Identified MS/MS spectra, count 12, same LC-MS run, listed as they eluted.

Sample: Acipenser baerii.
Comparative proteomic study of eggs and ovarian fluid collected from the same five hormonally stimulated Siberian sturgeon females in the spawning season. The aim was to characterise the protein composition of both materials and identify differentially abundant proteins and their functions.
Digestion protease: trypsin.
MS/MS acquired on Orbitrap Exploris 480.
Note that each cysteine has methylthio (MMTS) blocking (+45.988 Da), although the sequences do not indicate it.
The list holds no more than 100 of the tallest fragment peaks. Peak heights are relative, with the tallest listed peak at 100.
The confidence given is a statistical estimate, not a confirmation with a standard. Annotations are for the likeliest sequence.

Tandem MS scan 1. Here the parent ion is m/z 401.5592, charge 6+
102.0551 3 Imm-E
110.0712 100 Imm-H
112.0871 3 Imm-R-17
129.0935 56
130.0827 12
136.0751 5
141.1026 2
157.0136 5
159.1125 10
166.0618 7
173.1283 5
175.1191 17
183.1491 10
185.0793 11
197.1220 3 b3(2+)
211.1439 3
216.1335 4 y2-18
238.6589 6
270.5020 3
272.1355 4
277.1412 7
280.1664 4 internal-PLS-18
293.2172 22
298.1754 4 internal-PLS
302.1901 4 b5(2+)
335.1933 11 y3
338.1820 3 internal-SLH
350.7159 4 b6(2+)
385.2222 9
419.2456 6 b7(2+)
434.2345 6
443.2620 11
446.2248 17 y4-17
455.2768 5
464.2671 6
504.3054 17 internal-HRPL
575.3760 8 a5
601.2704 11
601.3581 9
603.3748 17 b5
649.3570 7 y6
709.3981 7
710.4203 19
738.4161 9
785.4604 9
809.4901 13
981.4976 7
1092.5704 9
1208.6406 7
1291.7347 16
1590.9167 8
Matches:
1. VHRPLPHENKPLSLHSVQTSK: 0.90
Modifications: none | Chemical formula: C106H174N34O30 | Protein: Cystatin-B (EOD39_17489, A0A444V3A7) | Protein positions: 71-91 | Observed mass: 2403.312 Da

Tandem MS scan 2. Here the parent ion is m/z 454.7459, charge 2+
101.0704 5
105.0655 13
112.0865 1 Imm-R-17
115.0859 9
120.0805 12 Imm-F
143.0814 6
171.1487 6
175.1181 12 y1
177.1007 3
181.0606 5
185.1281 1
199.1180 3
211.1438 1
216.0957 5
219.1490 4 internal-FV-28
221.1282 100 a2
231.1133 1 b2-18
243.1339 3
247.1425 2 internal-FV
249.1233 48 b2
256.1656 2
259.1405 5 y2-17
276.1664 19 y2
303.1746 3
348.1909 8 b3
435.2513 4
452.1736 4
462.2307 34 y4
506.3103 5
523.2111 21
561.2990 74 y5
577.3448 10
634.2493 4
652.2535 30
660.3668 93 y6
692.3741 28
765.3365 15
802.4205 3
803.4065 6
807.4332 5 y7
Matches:
1. TFVVGETR: 0.99
Modifications: none | Chemical formula: C40H65N11O13 | Protein: Uncharacterized protein (AOXY_G25751, A0AAD8CS20) | Protein positions: 652-659 | Observed mass: 907.477 Da
Probable second peptide in the scan: AALEACQR, 2+, precursor 454.21. Ions: 143.0814 = b2; 256.1656 = b3; 303.1746 = y2; 452.1736 = y3; 523.2111 = y4; 652.2535 = y5; 765.3365 = y6

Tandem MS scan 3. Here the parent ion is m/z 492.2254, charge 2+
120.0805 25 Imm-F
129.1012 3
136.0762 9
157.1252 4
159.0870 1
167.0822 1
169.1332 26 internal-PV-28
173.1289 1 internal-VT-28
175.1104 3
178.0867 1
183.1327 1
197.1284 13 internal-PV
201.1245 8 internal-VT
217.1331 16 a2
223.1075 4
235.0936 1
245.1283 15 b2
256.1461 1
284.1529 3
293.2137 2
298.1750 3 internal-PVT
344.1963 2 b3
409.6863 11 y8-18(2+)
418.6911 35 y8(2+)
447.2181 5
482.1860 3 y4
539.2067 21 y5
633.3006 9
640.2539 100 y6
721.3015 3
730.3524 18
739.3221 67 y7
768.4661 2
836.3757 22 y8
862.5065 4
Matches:
1. FPVTGCGTR: 0.99
Modifications: only the fixed ones | Chemical formula: C41H66N12O12S2 | Observed mass: 982.436 Da

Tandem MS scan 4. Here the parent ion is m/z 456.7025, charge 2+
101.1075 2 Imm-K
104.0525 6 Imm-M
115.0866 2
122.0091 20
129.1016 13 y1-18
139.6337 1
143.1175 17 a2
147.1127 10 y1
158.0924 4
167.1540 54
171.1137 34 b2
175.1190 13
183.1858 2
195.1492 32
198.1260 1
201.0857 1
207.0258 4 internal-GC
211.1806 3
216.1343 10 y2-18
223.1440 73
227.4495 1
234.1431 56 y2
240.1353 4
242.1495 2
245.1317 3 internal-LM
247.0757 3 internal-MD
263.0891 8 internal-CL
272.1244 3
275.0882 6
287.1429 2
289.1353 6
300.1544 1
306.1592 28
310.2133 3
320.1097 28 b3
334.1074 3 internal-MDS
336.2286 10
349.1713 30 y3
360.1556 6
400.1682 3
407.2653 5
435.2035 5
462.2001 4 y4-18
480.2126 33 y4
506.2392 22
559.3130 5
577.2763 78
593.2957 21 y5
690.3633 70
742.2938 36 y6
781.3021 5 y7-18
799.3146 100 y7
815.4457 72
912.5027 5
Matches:
1. LGCLMDSK: 0.99
Modifications: only the fixed ones | Chemical formula: C36H65N9O12S3 | Observed mass: 911.390 Da

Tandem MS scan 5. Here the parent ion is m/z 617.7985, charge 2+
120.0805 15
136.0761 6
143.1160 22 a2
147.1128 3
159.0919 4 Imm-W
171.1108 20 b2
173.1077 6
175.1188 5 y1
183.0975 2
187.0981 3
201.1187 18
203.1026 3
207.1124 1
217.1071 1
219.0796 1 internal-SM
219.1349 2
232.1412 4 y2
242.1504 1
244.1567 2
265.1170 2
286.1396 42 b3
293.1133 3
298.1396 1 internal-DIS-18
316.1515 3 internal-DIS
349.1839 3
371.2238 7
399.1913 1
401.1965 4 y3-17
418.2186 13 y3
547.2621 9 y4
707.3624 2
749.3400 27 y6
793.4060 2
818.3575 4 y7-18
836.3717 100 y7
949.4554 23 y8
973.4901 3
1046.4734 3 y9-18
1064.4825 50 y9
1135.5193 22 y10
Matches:
1. VADISMAEWGR: 0.99
Modifications: none | Chemical formula: C53H83N15O17S | Protein: Adenosylhomocysteinase (ahcy-a, A0AAD8CVN4) | Protein positions: 9-19 | Observed mass: 1233.582 Da

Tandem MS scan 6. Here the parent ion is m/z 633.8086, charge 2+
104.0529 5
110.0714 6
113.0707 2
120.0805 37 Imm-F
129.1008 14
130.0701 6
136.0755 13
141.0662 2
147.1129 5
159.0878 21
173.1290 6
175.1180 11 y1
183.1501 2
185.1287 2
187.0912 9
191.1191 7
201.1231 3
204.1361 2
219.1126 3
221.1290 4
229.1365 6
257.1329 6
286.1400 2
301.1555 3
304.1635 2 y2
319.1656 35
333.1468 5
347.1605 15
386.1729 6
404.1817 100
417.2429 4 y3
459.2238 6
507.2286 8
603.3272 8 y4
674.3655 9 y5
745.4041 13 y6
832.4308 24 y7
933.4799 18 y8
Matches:
1. GEFTSAAWIER: 0.99
Modifications: none | Chemical formula: C57H83N15O18 | Protein: Neutral alpha-glucosidase AB-like (GANAB, A0AAD8FVK4) | Protein positions: 82-92 | Observed mass: 1265.603 Da

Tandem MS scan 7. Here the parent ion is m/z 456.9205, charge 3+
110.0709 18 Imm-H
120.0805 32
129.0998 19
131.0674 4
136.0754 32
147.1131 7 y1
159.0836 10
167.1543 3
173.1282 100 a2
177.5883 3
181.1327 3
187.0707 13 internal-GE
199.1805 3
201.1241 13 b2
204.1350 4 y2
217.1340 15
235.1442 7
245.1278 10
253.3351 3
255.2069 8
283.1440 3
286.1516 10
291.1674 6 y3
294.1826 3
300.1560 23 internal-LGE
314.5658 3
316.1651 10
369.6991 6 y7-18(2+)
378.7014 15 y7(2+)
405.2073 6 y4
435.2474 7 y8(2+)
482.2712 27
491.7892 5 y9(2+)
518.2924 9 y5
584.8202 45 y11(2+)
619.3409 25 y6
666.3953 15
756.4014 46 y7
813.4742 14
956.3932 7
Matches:
1. SLGELIHTLNSGK: 0.99
Modifications: none | Chemical formula: C59H101N17O20 | Observed mass: 1367.740 Da

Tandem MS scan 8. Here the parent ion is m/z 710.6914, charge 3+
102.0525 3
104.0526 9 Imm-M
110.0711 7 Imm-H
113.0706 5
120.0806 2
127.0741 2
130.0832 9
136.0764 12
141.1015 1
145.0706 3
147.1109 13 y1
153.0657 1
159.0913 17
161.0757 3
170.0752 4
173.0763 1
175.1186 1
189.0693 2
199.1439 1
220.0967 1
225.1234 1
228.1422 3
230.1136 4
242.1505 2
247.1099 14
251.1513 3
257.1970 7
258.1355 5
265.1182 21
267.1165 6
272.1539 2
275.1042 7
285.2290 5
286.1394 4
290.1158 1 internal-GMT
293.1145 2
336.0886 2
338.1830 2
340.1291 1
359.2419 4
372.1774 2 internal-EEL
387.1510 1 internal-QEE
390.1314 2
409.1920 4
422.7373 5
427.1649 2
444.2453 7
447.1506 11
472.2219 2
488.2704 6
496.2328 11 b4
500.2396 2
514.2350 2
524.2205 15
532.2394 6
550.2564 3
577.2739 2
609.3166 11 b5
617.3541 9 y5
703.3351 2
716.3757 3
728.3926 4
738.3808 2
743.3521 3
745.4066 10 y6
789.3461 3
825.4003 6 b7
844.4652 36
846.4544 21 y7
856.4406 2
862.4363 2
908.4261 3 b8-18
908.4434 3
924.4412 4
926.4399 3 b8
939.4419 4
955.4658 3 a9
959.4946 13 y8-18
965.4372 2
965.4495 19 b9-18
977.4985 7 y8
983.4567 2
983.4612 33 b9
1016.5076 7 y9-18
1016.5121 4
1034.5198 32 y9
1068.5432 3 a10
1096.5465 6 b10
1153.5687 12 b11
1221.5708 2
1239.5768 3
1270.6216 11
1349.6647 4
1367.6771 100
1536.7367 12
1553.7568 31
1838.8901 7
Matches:
1. NMLHITDTGIGMTQEELVK: 0.99
Modifications: none | Chemical formula: C90H152N24O31S2 | Observed mass: 2129.052 Da

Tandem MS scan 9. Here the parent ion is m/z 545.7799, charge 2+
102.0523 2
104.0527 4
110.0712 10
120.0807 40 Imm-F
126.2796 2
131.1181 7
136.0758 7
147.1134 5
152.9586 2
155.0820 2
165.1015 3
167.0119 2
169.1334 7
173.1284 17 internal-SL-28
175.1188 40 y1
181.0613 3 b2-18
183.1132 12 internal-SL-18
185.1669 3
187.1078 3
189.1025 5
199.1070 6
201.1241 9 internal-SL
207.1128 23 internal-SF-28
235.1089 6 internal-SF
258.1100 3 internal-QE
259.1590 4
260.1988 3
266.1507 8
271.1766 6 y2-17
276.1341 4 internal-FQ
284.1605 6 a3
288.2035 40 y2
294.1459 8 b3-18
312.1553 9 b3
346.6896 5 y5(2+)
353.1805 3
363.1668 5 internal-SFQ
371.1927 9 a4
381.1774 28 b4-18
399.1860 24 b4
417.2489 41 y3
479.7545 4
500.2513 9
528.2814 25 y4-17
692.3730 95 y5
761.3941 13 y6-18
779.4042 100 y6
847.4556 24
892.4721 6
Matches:
1. (-17.03)-QSLSFQEIR: 0.99
Modifications: cyclisation to pyroglutamate on the N-terminus | Chemical formula: C48H75N13O16 | Protein: Vitellogenin (EOD39_12989, A0A662YPP2) | Protein positions: 256-264 | Observed mass: 1089.545 Da

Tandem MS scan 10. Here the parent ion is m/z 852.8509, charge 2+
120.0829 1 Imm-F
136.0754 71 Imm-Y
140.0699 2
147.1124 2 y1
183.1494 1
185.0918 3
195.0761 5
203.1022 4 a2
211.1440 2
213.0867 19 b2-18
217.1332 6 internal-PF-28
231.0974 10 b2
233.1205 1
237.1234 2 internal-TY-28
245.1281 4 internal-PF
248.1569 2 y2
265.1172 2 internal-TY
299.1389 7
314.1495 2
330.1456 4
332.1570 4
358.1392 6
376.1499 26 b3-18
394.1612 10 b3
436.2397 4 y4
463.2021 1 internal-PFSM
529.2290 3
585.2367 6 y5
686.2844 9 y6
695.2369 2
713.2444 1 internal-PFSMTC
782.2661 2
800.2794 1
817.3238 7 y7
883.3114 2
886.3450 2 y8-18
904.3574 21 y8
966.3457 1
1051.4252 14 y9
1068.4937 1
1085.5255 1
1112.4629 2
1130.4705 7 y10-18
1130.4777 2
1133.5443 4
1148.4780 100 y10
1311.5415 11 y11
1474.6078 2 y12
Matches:
1. ETYYPFSMTCSTTK: 0.99
Modifications: only the fixed ones | Chemical formula: C74H109N15O25S3 | Protein: ZP-domain containing protein Ig-like domain-containing protein (AOXY_G4408, A0AAD8LT28) | Protein positions: 118-131 | Observed mass: 1703.687 Da

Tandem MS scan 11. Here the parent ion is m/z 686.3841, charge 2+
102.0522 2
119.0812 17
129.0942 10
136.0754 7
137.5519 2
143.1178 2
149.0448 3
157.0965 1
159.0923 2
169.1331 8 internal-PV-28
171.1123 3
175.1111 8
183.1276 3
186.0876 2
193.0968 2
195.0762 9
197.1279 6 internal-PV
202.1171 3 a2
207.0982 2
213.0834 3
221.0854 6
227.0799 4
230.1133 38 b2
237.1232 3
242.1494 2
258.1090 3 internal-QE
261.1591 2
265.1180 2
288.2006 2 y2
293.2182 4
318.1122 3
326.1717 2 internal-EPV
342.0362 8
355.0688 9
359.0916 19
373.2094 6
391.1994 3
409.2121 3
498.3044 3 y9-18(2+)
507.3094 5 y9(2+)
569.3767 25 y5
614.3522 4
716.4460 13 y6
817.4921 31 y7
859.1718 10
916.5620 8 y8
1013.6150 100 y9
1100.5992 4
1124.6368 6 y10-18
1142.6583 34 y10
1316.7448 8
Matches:
1. TQEPVTFPALLR: 0.99
Modifications: none | Chemical formula: C63H102N16O18 | Protein: N-acetylglucosamine-6-sulfatase (Gns, A0AAD8DG77) | Protein positions: 113-124 | Observed mass: 1370.754 Da

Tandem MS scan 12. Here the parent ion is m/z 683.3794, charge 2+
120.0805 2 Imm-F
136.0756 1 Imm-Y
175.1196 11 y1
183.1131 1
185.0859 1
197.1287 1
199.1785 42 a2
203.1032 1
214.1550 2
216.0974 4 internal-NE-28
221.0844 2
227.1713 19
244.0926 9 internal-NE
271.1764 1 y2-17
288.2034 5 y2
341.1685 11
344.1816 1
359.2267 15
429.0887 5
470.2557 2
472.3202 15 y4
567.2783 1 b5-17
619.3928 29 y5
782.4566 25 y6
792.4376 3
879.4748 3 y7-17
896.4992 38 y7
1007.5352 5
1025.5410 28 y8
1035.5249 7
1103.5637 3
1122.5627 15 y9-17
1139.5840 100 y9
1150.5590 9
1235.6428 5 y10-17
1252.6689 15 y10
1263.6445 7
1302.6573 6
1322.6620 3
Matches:
1. ILNENYFLALR: 0.99
Modifications: none | Chemical formula: C64H100N16O17 | Observed mass: 1364.744 Da